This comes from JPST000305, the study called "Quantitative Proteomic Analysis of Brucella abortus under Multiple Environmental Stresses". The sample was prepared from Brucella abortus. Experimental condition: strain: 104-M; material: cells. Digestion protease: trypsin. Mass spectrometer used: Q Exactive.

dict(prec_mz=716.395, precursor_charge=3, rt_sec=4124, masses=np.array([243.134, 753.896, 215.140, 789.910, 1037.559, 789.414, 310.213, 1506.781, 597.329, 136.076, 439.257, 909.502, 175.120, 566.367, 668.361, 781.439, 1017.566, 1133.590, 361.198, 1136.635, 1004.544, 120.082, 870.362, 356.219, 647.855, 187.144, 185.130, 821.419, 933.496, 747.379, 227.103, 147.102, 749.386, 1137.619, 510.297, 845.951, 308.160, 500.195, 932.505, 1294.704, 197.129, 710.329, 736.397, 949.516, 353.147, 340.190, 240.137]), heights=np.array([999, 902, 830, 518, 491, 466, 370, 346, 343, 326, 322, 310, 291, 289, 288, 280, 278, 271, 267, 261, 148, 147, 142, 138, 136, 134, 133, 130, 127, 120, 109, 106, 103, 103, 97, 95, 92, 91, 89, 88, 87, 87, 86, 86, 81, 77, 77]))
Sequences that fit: {"LELTIAPDGTVQQLAHVWR": "very strong"}
Formula: C97H155N27O28 | Monoisotopic mass: 2146.1535 Da | Matched intensity: 64% | Backbone bonds with an ion: 13 of 18 | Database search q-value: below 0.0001 | Taxon: Brucella abortus | Stretches of unproven order: L1-E2, P7-D8, G9-T10, Q13-L14, H16-V17
Assignments: [(243.13, "b2"), (753.90, "y13^2+"), (215.14, "a2"), (789.91, "y14^2+ isotope"), (1037.56, "y8"), (789.41, "y14^2+"), (1506.78, "y13"), (597.33, "y4"), (439.26, "b4-18"), (909.50, "y7"), (175.12, "y1"), (668.36, "y5"), (361.20, "y2"), (1136.64, "y9"), (356.22, "b3"), (647.86, "y11^2+"), (185.13, "int(IA)"), (845.95, "y15^2+"), (1294.70, "y11")]